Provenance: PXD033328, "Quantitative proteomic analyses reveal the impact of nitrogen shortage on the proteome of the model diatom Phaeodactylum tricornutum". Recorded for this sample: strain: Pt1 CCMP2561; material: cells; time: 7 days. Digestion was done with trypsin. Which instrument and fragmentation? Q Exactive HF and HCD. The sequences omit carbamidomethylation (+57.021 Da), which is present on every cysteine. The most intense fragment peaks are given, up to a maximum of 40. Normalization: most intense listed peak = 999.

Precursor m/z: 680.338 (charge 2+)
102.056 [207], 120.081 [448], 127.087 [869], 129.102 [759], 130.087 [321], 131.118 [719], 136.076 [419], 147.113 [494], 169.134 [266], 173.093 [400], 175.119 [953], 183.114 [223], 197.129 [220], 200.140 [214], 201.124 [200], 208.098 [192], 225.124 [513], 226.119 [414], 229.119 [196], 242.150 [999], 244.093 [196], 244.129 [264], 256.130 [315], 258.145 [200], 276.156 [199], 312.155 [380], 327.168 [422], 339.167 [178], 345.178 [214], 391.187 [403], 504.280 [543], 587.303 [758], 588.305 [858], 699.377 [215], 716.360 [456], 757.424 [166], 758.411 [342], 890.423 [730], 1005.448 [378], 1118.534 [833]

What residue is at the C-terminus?
It is arginine (R).

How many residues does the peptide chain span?
12 residues in total.

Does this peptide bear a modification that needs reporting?
Nope.

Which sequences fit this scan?
LQLDSSPDLTDR
ID confidence: 0.99
Next best: none close

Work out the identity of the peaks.
175.119 y1
225.124 b2-NH3
242.150 b2
504.280 y4
716.360 y6
890.423 y8
1005.448 y9
1118.534 y10

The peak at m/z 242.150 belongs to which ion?
You are looking at b2 at m/z 242.150, which corresponds to the first 2 residues (LQ), charge 1+.